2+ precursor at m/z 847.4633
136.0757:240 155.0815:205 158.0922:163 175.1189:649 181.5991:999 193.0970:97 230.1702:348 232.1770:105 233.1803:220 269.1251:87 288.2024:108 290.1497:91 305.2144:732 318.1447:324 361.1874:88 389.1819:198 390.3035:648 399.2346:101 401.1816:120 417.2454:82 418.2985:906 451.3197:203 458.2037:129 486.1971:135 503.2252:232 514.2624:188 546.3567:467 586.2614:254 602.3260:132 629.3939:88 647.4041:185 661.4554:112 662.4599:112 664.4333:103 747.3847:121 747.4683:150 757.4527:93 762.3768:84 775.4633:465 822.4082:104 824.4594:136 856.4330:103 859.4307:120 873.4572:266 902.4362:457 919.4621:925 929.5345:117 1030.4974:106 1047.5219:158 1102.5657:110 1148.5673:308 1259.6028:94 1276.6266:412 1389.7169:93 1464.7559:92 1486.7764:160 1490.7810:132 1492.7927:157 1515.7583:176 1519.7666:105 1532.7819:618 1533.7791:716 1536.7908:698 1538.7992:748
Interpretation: [TMTpro]-IQTQPGYANT[Formyl]LR
Assignment confidence: very likely, 90%
Modifications: a TMTpro tag on the N-terminus and formylation on T10
Molecular formula: C68[13C]7H121N19[15N]2O23
Calculated monoisotopic mass: 1692.9120 Da
Mass error: +0.0 ppm
Bonds covered: 10 of 11
From protein: Solute carrier family 25 member 3 (Slc25a3, Q8VEM8)
Location: 185-196
Protein's organism: Mus musculus
Explained peaks:
919.4621	y(8)+
418.2985	b(1)+
305.2144	tag ion
175.1189	y(1)+
390.3035	a(1)+
546.3567	b(2)+
775.4633	b(4)+
902.4362	y(8)-NH3+
1276.6266	y(11)+
318.1447	internal-PGY
1148.5673	y(10)+
136.0757	immonium Y
503.2252	internal-PGYAN
155.0815	internal-PG
389.1819	internal-PGYA
514.2624	y(4)-NH3+
647.4041	b(3)+
158.0922	y(1)-NH3+
1047.5219	y(9)+
747.4683	a(4)+
602.3260	y(5)+
747.3847	y(6)-H2O+
929.5345	b(6)+
288.2024	y(2)+
1030.4974	y(9)-NH3+
822.4082	y(7)+
399.2346	y(3)-H2O+
1259.6028	y(11)-NH3+
757.4527	b(4)-H2O+
629.3939	b(3)-H2O+
417.2454	y(3)+

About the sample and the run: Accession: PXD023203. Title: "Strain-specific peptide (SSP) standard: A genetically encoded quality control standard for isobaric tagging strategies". In terms of species, the sample is from Mus musculus. The sample: material: liver; mixed channels: liver from 8 mouse strains (129S1/SvImJ, A/J, C57BL/6J, CAST/EiJ, NOD/ShiLtJ, NZO/HlLtJ, PWK/PhJ, WSB/EiJ). enzyme=trypsin. The measurements used Orbitrap Eclipse as the mass spectrometer and HCD for fragmentation.